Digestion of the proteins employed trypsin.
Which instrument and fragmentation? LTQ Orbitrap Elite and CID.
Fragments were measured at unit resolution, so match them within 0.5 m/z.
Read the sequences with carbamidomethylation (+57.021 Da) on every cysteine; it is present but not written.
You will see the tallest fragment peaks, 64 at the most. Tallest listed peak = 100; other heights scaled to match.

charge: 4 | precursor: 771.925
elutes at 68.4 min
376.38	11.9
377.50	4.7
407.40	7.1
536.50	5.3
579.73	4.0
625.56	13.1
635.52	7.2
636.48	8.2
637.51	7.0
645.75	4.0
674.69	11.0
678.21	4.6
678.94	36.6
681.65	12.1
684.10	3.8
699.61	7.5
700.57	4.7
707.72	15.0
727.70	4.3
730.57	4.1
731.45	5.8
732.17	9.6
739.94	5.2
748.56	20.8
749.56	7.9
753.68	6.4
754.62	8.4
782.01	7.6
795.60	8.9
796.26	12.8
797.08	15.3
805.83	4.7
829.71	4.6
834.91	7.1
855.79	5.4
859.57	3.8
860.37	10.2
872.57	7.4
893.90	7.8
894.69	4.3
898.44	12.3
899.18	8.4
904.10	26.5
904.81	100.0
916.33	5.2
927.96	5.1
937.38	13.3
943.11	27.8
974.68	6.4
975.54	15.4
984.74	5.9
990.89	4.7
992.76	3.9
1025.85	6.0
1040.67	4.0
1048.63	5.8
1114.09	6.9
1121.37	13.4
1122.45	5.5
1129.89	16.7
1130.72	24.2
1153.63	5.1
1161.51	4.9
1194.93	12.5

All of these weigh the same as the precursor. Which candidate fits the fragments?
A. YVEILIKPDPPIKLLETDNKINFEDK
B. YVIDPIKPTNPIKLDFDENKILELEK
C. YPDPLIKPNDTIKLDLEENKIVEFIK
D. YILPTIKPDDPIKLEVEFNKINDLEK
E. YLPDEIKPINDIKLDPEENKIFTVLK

C

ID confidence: confident
Fragment annotation: 904.10 (y23+++) | 748.56 (y6 or b13++) | 1129.89 (y19++) | 796.26 (y20+++ or b14-H2O++) | 681.65 (y11++) | 376.38 (b3) | 795.60 (y13++) | 635.52 (y5) | 407.40 (y3) | 536.50 (y4) | 916.33 (y15++) | 1153.63 (b10)